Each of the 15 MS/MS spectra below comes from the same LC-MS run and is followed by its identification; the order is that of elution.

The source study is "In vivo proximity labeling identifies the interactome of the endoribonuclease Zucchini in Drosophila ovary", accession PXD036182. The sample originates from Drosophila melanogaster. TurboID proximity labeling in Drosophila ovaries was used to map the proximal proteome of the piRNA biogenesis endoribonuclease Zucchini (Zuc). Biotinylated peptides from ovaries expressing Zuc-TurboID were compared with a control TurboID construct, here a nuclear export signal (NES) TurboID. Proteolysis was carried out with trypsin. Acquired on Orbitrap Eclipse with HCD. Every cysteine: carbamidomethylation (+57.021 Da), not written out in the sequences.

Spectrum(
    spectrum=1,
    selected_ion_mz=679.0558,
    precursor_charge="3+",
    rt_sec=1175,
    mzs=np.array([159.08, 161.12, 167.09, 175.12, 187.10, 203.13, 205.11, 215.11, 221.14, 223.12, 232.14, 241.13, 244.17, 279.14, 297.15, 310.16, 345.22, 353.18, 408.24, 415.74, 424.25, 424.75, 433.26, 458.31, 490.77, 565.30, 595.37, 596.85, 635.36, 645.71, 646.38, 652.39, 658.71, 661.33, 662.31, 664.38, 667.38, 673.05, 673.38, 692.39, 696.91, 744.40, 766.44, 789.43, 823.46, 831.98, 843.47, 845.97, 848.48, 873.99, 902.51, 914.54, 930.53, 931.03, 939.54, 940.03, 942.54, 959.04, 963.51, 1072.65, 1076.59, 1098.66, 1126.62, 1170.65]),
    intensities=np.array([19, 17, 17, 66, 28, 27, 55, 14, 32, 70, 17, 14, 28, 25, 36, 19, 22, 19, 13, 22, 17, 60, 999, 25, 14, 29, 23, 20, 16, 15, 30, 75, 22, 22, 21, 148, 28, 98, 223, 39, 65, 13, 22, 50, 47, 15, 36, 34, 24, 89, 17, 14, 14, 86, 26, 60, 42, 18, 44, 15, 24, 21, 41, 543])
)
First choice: TGLTNRTVVIDGRGHLLGR
P(correct): 0.99
Fragment matches:
175.12,y_1
232.14,y_2
345.22,y_3
458.31,y_4
595.37,y_5
652.39,y_6
433.26,y_8^2
490.77,y_9^2
596.85,y_11^2
646.38,y_12^2
696.91,y_13^2
831.98,y_15^2
159.08,b_2
744.40,b_7
843.47,b_8
942.54,b_9
1170.65,b_11
692.39,b_13^2
789.43,b_15^2
845.97,b_16^2
902.51,b_17^2
931.03,b_18^2
215.11,y_2-17
848.48,y_8-17
424.75,y_8-17^2
963.51,y_9-17
1076.59,y_10-17
766.44,y_14-17^2
823.46,y_15-17^2
873.99,y_16-17^2
930.53,y_17-17^2
959.04,y_18-17^2
244.17,a_3
914.54,a_9
673.05,p-18^3
673.38,p-17^3

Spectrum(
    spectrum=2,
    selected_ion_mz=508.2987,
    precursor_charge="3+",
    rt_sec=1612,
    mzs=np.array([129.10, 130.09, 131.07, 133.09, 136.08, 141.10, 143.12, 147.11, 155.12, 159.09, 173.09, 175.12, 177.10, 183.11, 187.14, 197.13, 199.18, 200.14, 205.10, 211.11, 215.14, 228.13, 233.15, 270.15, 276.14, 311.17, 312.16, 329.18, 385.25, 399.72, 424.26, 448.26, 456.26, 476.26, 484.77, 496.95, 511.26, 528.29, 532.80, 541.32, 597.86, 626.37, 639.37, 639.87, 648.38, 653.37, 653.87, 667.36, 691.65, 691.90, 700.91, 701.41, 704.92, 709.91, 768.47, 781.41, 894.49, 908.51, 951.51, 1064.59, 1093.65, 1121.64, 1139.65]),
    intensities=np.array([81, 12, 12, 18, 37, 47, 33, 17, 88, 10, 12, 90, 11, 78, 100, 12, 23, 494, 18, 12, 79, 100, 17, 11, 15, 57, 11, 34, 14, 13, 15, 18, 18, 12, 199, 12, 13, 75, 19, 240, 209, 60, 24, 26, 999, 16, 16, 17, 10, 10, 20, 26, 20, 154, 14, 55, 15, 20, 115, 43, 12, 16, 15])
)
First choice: NITLIGINRPQQR
P(correct): 0.99
Fragment matches:
175.12,y_1
528.29,y_4
399.72,y_6^2
456.26,y_7^2
484.77,y_8^2
541.32,y_9^2
597.86,y_10^2
648.38,y_11^2
704.92,y_12^2
228.13,b_2
329.18,b_3
511.26,y_4-17
667.36,y_5-17
781.41,y_6-17
894.49,y_7-17
951.51,y_8-17
476.26,y_8-17^2
1064.59,y_9-17
532.80,y_9-17^2
639.37,y_11-18^2
639.87,y_11-17^2
211.11,b_2-17
311.17,b_3-18
312.16,b_3-17
424.26,b_4-18
200.14,a_2
187.14,internal-IT-28
197.13,internal-IT-18
215.14,internal-IT
385.25,internal-TLIG

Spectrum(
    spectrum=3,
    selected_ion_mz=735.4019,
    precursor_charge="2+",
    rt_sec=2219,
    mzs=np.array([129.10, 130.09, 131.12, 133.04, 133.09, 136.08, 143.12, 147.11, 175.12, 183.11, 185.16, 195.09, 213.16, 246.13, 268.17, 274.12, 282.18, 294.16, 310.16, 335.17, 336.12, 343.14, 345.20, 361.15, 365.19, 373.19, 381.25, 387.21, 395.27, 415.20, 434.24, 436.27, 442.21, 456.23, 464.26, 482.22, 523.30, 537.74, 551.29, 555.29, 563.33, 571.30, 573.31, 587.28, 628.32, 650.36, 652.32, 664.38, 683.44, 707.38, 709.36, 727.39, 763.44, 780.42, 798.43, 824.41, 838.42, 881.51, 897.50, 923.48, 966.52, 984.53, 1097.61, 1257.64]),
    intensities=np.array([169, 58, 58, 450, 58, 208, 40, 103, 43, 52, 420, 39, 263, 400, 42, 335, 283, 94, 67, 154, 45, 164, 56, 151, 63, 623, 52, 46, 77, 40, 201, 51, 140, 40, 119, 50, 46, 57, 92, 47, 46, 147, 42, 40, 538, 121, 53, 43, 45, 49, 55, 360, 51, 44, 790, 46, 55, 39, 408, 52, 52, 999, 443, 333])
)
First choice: VLCLSVAVGHVGMK
P(correct): 0.99
Fragment matches:
147.11,y_1
335.17,y_3
434.24,y_4
571.30,y_5
628.32,y_6
727.39,y_7
798.43,y_8
897.50,y_9
984.53,y_10
1097.61,y_11
1257.64,y_12
213.16,b_2
373.19,b_3
573.31,b_5
129.10,y_1-18
130.09,y_1-17
966.52,y_10-18
555.29,b_5-18
185.16,a_2
345.20,a_3
195.09,internal-GH
246.13,internal-LC-28
274.12,internal-LC
294.16,internal-VGH
343.14,internal-CLS-18
361.15,internal-CLS
365.19,internal-AVGH
387.21,internal-LCL
133.04,imm C(cam)

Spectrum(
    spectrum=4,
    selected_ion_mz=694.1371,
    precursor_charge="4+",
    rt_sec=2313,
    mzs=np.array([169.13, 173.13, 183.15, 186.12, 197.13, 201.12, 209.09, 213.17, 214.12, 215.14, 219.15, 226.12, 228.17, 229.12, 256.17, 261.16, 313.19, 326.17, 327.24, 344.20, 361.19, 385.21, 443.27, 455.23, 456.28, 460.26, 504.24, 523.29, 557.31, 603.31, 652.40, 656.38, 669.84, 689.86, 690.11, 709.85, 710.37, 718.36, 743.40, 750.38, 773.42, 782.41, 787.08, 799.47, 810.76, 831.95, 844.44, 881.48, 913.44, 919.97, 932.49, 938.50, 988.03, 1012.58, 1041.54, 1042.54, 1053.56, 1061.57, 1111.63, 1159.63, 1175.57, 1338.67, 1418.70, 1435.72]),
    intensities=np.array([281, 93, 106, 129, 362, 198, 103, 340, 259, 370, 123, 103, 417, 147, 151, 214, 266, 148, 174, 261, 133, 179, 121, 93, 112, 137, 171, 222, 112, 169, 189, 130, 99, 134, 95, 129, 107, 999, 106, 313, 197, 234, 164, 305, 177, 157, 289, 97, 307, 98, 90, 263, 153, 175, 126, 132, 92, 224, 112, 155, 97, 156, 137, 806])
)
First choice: VKVEPVFVNVVKPPAEKYFVNENK
P(correct): 0.99
Fragment matches:
261.16,y_2
504.24,y_4
603.31,y_5
750.38,y_6
913.44,y_7
1041.54,y_8
1338.67,y_11
669.84,y_11^2
1435.72,y_12
718.36,y_12^2
782.41,y_13^2
831.95,y_14^2
881.48,y_15^2
938.50,y_16^2
988.03,y_17^2
1061.57,y_18^2
1159.63,y_20^2
773.42,y_20^3
228.17,b_2
327.24,b_3
456.28,b_4
652.40,b_6
799.47,b_7
1012.58,b_9
1418.70,y_12-17
709.85,y_12-17^2
169.13,internal-PV-28
186.12,internal-VN-28
197.13,internal-PV
201.12,internal-VE-28
214.12,internal-VN
229.12,internal-VE
313.19,internal-VNV
326.17,internal-VEP
344.20,internal-PVF
361.19,internal-FVN
443.27,internal-PVFV
460.26,internal-VFVN
523.29,internal-PPAEK
557.31,internal-PVFVN
656.38,internal-PVFVNV
1042.54,y_8 isotope

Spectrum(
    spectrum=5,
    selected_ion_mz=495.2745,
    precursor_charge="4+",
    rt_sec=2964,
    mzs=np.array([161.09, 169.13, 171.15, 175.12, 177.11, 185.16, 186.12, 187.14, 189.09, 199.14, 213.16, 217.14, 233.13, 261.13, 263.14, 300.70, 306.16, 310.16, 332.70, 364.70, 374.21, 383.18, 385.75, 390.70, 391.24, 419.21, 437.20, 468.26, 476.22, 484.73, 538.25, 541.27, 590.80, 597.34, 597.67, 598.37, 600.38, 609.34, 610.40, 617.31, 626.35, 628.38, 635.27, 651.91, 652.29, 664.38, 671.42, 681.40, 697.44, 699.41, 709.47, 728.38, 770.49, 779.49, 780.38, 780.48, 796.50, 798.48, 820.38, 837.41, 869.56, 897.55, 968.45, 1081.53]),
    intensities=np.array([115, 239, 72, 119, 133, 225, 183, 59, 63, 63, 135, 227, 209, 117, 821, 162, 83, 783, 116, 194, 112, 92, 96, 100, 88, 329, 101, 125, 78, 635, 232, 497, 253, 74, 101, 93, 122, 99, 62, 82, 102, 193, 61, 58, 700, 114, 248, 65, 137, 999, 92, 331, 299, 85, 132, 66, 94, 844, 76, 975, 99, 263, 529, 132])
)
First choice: TSLRGLAVVLMGKNTMMR
P(correct): 0.99
Fragment matches:
175.12,y_1
306.16,y_2
437.20,y_3
538.25,y_4
652.29,y_5
780.38,y_6
390.70,y_6^2
837.41,y_7
419.21,y_7^2
968.45,y_8
484.73,y_8^2
1081.53,y_9
541.27,y_9^2
590.80,y_10^2
597.34,y_16^3
626.35,y_17^3
189.09,b_2
628.38,b_6
699.41,b_7
798.48,b_8
897.55,b_9
635.27,y_5-17
820.38,y_7-17
476.22,y_8-17^2
681.40,b_7-18
780.48,b_8-18
161.09,a_2
600.38,a_6
671.42,a_7
770.49,a_8
869.56,a_9
171.15,internal-VV-28
185.16,internal-VL-28
186.12,internal-GK
199.14,internal-VV
213.16,internal-VL
597.67,y_16^3 isotope

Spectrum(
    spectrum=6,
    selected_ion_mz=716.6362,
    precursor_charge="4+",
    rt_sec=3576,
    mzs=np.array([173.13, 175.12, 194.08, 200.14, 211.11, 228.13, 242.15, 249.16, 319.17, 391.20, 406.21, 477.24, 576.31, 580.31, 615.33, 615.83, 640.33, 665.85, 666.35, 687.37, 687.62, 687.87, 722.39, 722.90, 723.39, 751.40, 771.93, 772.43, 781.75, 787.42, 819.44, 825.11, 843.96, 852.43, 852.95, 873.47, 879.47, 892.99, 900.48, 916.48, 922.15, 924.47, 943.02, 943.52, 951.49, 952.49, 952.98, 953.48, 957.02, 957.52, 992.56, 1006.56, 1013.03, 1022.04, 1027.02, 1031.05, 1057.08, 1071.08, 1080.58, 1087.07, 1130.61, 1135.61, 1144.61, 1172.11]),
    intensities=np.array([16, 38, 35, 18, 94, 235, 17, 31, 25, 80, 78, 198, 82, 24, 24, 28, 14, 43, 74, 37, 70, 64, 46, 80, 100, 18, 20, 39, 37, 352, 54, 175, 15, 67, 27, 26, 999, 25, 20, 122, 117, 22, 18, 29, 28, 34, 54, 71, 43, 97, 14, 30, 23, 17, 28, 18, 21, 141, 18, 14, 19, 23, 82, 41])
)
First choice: VQYLPSWQRALRTEAIVEFVASGSR
P(correct): 0.99
Fragment matches:
175.12,y_1
319.17,y_3
406.21,y_4
477.24,y_5
576.31,y_6
852.43,y_8
951.49,y_9
1135.61,y_11
787.42,y_21^3
825.11,y_22^3
879.47,y_23^3
922.15,y_24^3
228.13,b_2
391.20,b_3
615.33,b_10^2
900.48,b_15^2
957.02,b_16^2
1006.56,b_17^2
1071.08,b_18^2
1144.61,b_19^2
1172.11,y_21-17^2
211.11,b_2-17
200.14,a_2
615.83,b_10^2 isotope
952.49,y_9 isotope

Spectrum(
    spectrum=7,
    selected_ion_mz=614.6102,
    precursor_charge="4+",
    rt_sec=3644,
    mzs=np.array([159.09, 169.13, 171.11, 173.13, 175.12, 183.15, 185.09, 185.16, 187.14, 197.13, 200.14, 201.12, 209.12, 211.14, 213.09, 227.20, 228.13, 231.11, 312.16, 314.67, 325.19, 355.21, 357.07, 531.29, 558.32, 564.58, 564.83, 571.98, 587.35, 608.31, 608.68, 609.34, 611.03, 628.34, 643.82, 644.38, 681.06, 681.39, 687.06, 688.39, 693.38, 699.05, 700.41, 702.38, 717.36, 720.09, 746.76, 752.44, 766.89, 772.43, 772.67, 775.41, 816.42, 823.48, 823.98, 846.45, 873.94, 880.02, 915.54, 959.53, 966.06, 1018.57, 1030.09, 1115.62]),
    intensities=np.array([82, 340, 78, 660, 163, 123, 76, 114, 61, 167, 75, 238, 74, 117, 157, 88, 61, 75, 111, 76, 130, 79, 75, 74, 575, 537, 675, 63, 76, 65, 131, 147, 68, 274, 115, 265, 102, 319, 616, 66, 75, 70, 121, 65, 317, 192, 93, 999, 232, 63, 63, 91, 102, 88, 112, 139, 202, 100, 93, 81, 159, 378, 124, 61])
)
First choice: TVPVQTALSKVTSVLRMRIAER
P(correct): 0.90
Fragment matches:
175.12,y_1
644.38,y_5
823.48,y_14^2
880.02,y_15^2
915.54,y_16^2
966.06,y_17^2
1030.09,y_18^2
687.06,y_18^3
720.09,y_19^3
752.44,y_20^3
564.58,y_20^4
201.12,b_2
173.13,a_2
325.19,internal-PVQ
564.83,y_20^4 isotope
823.98,y_14^2 isotope

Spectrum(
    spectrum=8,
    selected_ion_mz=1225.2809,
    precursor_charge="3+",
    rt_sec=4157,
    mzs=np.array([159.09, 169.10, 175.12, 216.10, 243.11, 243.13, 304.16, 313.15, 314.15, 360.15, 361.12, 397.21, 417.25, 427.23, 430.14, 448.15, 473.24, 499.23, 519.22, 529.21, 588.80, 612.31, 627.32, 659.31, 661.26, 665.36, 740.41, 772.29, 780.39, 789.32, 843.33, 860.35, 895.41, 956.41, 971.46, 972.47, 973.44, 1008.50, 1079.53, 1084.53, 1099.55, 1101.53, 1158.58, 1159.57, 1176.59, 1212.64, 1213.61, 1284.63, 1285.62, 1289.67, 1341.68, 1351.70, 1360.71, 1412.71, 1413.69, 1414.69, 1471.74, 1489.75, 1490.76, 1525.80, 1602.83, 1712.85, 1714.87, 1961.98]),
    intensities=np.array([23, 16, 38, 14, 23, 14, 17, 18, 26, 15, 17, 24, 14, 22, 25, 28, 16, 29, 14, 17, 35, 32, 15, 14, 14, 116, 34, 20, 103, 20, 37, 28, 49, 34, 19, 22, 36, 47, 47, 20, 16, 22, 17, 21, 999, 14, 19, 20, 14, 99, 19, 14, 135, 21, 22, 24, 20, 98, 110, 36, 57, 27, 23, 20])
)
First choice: MDNSVNQALKPSQWLSGSQLEAIPALDDFTIER
P(correct): 0.99
Fragment matches:
175.12,y_1
304.16,y_2
417.25,y_3
665.36,y_5
780.39,y_6
895.41,y_7
1008.50,y_8
1079.53,y_9
1176.59,y_10
588.80,y_10^2
1289.67,y_11
1360.71,y_12
1489.75,y_13
1602.83,y_14
1961.98,y_18
361.12,b_3
448.15,b_4
661.26,b_6
789.32,b_7
860.35,b_8
973.44,b_9
1101.53,b_10
1285.62,b_12
1413.69,b_13
1712.85,b_15
972.47,b_18^2
1158.58,y_10-18
1159.57,y_10-17
1471.74,y_13-18
430.14,b_4-18
529.21,b_5-18
772.29,b_7-17
843.33,b_8-17
956.41,b_9-17
169.10,internal-PA
216.10,internal-SQ
243.11,internal-NQ
243.13,internal-LE
313.15,internal-PSQ
314.15,internal-NQA
360.15,internal-SGSQ
397.21,internal-PALD
427.23,internal-NQAL
499.23,internal-PSQW
612.31,internal-PSQWL
159.09,imm W
1414.69,b_13 isotope
1490.76,y_13 isotope

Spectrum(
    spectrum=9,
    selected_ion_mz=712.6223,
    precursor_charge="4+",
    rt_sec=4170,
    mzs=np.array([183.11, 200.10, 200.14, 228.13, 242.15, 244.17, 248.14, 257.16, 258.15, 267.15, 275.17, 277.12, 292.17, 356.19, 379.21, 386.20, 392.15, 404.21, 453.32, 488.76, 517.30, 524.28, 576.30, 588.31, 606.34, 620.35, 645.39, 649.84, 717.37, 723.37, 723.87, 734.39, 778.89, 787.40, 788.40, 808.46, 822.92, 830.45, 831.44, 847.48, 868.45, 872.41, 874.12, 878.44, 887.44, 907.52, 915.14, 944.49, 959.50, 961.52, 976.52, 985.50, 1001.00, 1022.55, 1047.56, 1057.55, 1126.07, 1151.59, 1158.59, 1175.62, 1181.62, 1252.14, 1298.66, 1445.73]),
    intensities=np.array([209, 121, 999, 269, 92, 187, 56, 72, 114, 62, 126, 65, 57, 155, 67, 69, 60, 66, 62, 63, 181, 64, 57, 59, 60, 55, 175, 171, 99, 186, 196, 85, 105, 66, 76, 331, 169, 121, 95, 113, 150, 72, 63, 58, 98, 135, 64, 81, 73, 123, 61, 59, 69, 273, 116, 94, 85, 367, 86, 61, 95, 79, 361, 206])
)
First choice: NLQLQHLNIEAQFFEDVYKLEQK
P(correct): 0.99
Fragment matches:
275.17,y_2
404.21,y_3
517.30,y_4
645.39,y_5
808.46,y_6
907.52,y_7
1022.55,y_8
1151.59,y_9
576.30,y_9^2
1298.66,y_10
649.84,y_10^2
1445.73,y_11
723.37,y_11^2
787.40,y_12^2
822.92,y_13^2
887.44,y_14^2
1001.00,y_16^2
1057.55,y_17^2
1126.07,y_18^2
874.12,y_21^3
228.13,b_2
356.19,b_3
734.39,b_6
847.48,b_7
961.52,b_8
257.16,y_2-18
258.15,y_2-17
386.20,y_3-18
778.89,y_12-17^2
878.44,y_14-18^2
717.37,b_6-17
830.45,b_7-17
944.49,b_8-17
200.14,a_2
200.10,internal-AQ
242.15,internal-LQ
277.12,internal-FE
292.17,internal-YK
379.21,internal-LQH
392.15,internal-FED
723.87,y_11^2 isotope

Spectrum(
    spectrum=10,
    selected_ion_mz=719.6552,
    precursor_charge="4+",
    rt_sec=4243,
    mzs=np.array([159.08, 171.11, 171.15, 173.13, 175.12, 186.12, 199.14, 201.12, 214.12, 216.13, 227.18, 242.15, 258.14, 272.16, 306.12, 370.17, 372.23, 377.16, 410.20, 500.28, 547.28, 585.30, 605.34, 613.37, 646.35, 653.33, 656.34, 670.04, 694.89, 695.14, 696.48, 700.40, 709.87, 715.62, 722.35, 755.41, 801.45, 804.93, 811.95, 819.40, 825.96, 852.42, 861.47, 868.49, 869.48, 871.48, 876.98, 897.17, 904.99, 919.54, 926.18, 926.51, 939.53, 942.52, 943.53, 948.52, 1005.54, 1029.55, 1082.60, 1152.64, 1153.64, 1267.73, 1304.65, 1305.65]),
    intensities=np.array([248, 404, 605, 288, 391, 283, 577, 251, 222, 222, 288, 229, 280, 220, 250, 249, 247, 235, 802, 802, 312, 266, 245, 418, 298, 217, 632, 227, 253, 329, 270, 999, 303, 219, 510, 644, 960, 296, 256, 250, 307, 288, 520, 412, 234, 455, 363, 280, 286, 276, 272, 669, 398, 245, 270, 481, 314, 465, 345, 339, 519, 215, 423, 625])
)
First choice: VSGGGHVAQIYAIRQAISKALVAFYQK
P(correct): 0.90
Fragment matches:
585.30,y_4
656.34,y_5
755.41,y_6
868.49,y_7
939.53,y_8
1267.73,y_11
897.17,y_25^3
926.18,y_26^3
694.89,y_26^4
804.93,b_16^2
861.47,b_17^2
904.99,b_18^2
670.04,b_20^3
258.14,y_2-17
216.13,a_3
272.16,internal-AIS
695.14,y_26^4 isotope
926.51,y_26^3 isotope

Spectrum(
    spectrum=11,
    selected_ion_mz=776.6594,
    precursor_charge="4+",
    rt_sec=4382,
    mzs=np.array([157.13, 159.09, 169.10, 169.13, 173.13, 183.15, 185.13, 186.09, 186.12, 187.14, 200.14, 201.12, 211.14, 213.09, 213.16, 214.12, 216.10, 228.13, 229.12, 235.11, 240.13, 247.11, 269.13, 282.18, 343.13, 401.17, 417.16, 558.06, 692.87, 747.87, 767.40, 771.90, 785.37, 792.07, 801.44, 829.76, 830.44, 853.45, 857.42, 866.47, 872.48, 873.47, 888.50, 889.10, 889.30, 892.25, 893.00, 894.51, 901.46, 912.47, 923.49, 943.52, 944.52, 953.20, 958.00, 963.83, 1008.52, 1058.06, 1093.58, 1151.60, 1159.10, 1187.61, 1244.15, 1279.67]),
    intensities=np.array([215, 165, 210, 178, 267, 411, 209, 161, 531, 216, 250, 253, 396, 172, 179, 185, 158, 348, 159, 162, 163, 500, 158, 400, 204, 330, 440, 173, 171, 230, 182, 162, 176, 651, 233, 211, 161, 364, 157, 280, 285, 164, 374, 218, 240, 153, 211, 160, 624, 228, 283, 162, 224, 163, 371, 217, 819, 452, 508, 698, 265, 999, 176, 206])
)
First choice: YTAPLAIGMAVTLGHLGTIRYTGASMNPAR
P(correct): 0.90
Fragment matches:
747.87,y_14^2
901.46,y_17^2
958.00,y_18^2
1008.52,y_19^2
1058.06,y_20^2
1093.58,y_21^2
1159.10,y_22^2
1187.61,y_23^2
792.07,y_23^3
1244.15,y_24^2
829.76,y_24^3
1279.67,y_25^2
853.45,y_25^3
923.49,y_27^3
692.87,y_27^4
785.37,y_8-18
247.11,b_2-18
216.10,internal-GAS
282.18,internal-APL

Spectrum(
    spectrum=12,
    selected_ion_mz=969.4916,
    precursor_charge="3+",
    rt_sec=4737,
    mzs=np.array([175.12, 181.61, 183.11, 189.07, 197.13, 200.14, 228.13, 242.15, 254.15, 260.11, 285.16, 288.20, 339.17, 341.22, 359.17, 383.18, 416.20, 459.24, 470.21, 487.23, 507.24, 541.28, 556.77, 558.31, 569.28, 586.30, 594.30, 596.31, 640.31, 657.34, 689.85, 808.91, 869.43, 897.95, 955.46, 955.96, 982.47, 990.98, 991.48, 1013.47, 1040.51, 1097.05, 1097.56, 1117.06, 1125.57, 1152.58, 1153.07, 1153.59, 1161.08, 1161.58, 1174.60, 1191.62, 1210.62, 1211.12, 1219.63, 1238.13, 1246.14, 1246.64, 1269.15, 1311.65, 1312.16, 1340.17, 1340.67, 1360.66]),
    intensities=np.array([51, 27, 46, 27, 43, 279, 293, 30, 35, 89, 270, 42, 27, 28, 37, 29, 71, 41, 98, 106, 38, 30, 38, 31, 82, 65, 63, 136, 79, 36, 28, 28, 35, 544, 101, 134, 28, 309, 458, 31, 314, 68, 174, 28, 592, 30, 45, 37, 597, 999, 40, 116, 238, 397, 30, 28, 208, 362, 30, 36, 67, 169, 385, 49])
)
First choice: NIGMAVAGLVADGNFVADIARQEAANYR
P(correct): 0.99
Fragment matches:
175.12,y_1
594.30,y_5
1191.62,y_10
596.31,y_10^2
869.43,y_15^2
897.95,y_16^2
955.46,y_17^2
990.98,y_18^2
1040.51,y_19^2
1097.05,y_20^2
1125.57,y_21^2
1161.08,y_22^2
1210.62,y_23^2
1246.14,y_24^2
1311.65,y_25^2
1340.17,y_26^2
228.13,b_2
285.16,b_3
416.20,b_4
487.23,b_5
586.30,b_6
657.34,b_7
1174.60,y_10-17
1360.66,y_12-17
982.47,y_18-17^2
1117.06,y_21-17^2
470.21,b_5-17
569.28,b_6-17
640.31,b_7-17
200.14,a_2
459.24,a_5
558.31,a_6
189.07,internal-GM
242.15,internal-AVA
260.11,internal-GMA
341.22,internal-VAGL
359.17,internal-GMAV
955.96,y_17^2 isotope
991.48,y_18^2 isotope
1097.56,y_20^2 isotope
1161.58,y_22^2 isotope
1211.12,y_23^2 isotope
1246.64,y_24^2 isotope
1312.16,y_25^2 isotope
1340.67,y_26^2 isotope

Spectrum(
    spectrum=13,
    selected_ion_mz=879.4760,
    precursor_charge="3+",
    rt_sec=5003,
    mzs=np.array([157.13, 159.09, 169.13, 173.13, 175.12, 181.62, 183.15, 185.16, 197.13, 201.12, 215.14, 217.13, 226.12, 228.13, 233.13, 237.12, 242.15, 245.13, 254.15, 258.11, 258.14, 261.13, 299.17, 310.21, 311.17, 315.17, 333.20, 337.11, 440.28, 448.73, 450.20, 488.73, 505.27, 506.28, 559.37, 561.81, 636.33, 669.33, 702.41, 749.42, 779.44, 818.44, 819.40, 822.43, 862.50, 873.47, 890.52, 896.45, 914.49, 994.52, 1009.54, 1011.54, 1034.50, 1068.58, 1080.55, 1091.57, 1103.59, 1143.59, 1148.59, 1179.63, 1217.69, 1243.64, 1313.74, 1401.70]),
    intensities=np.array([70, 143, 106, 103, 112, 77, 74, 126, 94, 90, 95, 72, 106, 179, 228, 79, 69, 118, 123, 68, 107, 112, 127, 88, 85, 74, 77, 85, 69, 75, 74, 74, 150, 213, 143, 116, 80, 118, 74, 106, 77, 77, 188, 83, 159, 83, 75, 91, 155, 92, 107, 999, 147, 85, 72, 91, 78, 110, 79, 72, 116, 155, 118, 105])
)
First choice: M(+15.99)LPPDVQVILLSATMPPDVLEVSR
P(correct): 0.90
Fragment matches:
175.12,y_1
702.41,y_6
914.49,y_8
1011.54,y_9
506.28,y_9^2
1243.64,y_11
1401.70,y_13
261.13,b_2
669.33,b_6
896.45,b_8
1009.54,b_9
237.12,y_4-17^2
994.52,y_9-17
1179.63,y_22-18^2
197.13,b_2-64
1217.69,b_11-18
233.13,a_2
873.47,p-18^3
636.33,internal-PPDVQV

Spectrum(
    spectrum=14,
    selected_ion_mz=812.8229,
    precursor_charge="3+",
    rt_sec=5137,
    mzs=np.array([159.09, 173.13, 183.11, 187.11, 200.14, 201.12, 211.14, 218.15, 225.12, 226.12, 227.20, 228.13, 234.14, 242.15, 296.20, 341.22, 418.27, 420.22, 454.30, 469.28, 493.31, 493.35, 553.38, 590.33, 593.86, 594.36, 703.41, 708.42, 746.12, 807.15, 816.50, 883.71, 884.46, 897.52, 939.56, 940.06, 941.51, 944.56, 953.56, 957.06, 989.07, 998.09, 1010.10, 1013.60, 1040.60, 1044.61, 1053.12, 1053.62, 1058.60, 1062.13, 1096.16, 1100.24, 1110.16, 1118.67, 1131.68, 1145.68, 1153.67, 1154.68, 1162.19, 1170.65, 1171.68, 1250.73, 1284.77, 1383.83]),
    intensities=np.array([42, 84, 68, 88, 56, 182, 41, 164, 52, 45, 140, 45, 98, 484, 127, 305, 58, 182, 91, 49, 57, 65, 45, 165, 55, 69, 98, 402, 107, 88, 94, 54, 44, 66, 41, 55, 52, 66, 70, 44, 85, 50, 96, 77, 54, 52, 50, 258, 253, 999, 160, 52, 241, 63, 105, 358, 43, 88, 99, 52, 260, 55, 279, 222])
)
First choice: LSIPITVRQLEAVIRISESLAK
P(correct): 0.90
Fragment matches:
218.15,y_2
418.27,y_4
593.86,y_11^2
957.06,y_17^2
1013.60,y_18^2
1062.13,y_19^2
708.42,y_19^3
1118.67,y_20^2
746.12,y_20^3
1162.19,y_21^2
201.12,b_2
1250.73,b_11
1010.10,b_18^2
1053.62,b_19^2
1110.16,b_20^2
1145.68,b_21^2
200.14,y_2-18
1053.12,y_19-18^2
1153.67,y_21-17^2
183.11,b_2-18
296.20,b_3-18
1044.61,b_19-18^2
173.13,a_2
807.15,p-17^3
211.14,internal-IP
242.15,internal-QL
594.36,y_11^2 isotope

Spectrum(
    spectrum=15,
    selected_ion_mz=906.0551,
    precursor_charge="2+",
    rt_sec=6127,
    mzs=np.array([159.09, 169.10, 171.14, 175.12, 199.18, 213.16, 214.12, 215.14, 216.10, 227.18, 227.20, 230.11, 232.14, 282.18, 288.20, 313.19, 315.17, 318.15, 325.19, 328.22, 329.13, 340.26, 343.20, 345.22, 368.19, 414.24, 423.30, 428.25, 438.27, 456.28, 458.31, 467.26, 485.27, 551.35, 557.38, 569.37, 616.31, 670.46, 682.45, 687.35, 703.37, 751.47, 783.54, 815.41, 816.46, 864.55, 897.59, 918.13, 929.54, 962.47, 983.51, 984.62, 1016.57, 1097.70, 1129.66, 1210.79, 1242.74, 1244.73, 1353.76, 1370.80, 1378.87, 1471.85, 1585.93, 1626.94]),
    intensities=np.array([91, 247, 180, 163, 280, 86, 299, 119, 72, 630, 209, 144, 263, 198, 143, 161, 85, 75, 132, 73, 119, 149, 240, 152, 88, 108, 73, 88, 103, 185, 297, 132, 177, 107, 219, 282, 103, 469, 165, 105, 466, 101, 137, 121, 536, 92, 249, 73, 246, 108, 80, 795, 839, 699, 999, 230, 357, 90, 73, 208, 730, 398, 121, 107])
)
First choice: ILITQILSILSAQELR
P(correct): 0.99
Fragment matches:
175.12,y_1
288.20,y_2
703.37,y_6
816.46,y_7
929.54,y_8
1016.57,y_9
1129.66,y_10
1242.74,y_11
1370.80,y_12
1471.85,y_13
227.18,b_2
340.26,b_3
569.37,b_5
682.45,b_6
1353.76,y_12-17
423.30,b_4-18
551.35,b_5-18
864.55,b_8-18
199.18,a_2
215.14,internal-IT
230.11,internal-TQ
325.19,internal-ITQ-18
328.22,internal-LIT
343.20,internal-ITQ
456.28,internal-LITQ
Probably co-isolated: AAAVTAMAQFGASCPALLSNILVLLGR/3 at m/z 905.83, with b_3 214.12, y_2 232.14, b_4 313.19, y_3 345.22, b_5 414.24, y_4 458.31, b_6 485.27, y_5 557.38, b_7 616.31, y_6 670.46, b_8 687.35, y_7 783.54, b_9 815.41, y_8 897.59, b_10 962.47, y_9 984.62, y_10 1097.70, y_11 1210.79, y_13 1378.87